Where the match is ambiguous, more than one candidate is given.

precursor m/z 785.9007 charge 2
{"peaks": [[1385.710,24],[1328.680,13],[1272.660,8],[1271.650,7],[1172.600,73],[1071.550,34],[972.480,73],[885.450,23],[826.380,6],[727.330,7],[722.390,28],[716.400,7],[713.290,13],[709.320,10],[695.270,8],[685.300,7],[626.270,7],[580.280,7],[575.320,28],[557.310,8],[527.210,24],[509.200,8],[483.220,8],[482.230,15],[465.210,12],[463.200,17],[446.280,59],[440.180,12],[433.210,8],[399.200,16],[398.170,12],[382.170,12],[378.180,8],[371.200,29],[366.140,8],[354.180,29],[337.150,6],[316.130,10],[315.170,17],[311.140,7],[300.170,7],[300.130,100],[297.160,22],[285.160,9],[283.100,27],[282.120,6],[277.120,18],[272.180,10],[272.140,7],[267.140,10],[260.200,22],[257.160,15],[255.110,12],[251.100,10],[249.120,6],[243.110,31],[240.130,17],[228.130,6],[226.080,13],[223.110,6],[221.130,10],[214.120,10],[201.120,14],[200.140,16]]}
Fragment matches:
m/z 260.200: y2
m/z 446.280: y3
m/z 575.320: y4
m/z 722.390: y5
m/z 885.450: y6
m/z 972.480: y7
m/z 1071.550: y8
m/z 1172.600: y9
m/z 1271.650: y10
m/z 1328.680: y11
m/z 1385.710: y12
m/z 243.110: b3
m/z 300.130: b4
m/z 399.200: b5
m/z 557.310: y4-H2O
m/z 226.080: b3-NH3
m/z 282.120: b4-H2O
m/z 283.100: b4-NH3
m/z 382.170: b5-NH3
m/z 482.230: b6-H2O
m/z 483.220: b6-NH3
m/z 214.120: internal-GGV
m/z 277.120: internal-FE
m/z 300.170: internal-WL
m/z 311.140: internal-YF
m/z 316.130: internal-EW
m/z 398.170: internal-SYF
m/z 440.180: internal-YFE
m/z 463.200: internal-FEW
m/z 527.210: internal-SYFE
m/z 1272.660: y10 M+1
Peptide: NAGGVTVSYFEWLK 99%
Mods: none | Elemental formula: C74H107N17O21 | Calculated monoisotopic mass: 1569.7827 Da | Explained intensity: 67% | Bond coverage: 11 of 13 | Peptide ends: one end was not made by the enzyme | Stretches of unproven order: N1-A2, L13-K14

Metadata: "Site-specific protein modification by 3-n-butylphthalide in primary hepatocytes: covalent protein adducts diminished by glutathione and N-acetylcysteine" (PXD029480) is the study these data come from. organism=Rattus norvegicus. Protease: trypsin. The spectra were recorded on Q Exactive HF-X.